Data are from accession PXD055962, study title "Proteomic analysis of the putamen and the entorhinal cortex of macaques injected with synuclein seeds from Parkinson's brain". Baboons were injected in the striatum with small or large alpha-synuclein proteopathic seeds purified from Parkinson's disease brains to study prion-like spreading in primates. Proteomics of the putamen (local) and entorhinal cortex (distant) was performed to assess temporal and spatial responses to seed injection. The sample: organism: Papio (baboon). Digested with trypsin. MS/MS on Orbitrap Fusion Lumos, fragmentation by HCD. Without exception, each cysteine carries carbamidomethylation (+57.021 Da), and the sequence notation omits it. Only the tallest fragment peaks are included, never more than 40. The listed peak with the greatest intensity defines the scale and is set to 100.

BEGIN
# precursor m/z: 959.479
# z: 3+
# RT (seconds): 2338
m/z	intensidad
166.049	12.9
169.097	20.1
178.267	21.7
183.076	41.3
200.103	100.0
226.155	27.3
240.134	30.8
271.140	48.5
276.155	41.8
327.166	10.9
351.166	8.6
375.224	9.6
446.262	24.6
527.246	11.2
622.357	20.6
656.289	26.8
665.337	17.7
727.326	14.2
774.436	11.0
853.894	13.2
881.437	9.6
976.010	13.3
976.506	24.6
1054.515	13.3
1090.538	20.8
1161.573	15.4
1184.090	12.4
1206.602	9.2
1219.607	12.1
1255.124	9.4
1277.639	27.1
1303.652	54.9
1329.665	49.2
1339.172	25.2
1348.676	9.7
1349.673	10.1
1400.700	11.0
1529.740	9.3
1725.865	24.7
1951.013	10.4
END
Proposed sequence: AQAPAASAEEPKPVEAPAANSDQTVAVKE (99%)
Modified residues: none; Explained intensity: 81%; Bond coverage: 16 of 28; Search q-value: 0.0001; Neutral mass: 2875.415 Da; Order not shown by the fragments: A1-Q2, S7-E10, P11-K12, P13-V14, P17-A18, N20-D22, Q23-V25, K28-E29
Matched peaks:
internal AP	169.097
b2-NH3	183.076
b2	200.103
internal PK	226.155
internal APA	240.134
b3	271.140
y2	276.155
internal PAAS	327.166
b4-NH3	351.166
y3	375.224
y4	446.262
internal PAASAE	527.246
internal PKPVEA	622.357
y13++	665.337
y7	774.436
y19++	976.010
y19++ isotope	976.506
y10	1090.538
y11	1161.573
y23++	1184.090
y24++	1219.607
y25++	1255.124
y26++	1303.652
y13	1329.665
y27++	1339.172
y14	1400.700
y15	1529.740
y17	1725.865
y19	1951.013